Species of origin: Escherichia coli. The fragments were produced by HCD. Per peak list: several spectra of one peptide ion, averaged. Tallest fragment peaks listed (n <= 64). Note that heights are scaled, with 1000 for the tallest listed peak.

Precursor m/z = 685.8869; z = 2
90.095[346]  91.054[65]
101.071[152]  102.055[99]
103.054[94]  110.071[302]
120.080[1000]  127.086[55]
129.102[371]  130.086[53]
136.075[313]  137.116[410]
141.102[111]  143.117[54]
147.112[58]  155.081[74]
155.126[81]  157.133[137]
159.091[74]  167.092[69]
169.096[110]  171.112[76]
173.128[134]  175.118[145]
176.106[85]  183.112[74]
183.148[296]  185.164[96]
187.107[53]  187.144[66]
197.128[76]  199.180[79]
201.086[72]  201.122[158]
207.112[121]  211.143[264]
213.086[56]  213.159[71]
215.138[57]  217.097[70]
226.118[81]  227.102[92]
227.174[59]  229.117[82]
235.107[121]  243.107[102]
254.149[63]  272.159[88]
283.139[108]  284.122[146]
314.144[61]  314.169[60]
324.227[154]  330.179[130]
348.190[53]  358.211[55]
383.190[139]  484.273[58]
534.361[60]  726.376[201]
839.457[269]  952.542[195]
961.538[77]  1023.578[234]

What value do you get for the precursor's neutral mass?
By the relation M = (m/z − 1.00728) × 2, M is 1369.759 Da.

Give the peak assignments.
101.071: imm Q
102.055: imm E
120.080: imm F
207.112: a2
217.097: b2-H2O
235.107: b2
254.149: SIA-H2O internal
272.159: SIA internal
314.144: NQA internal
314.169: y2
330.179: b3-H2O
348.190: b3
484.273: y4
726.376: y6
839.457: y7
952.542: y8
1023.578: y9

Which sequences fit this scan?
FSIALLNQAVER[Label:13C(6)15N(4)]
Assignment confidence: 0.99

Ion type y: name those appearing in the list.
y2, y4, y6, y7, y8 and y9.

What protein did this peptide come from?
Protein YdcF (ydcF, P34209), residues 132 to 143.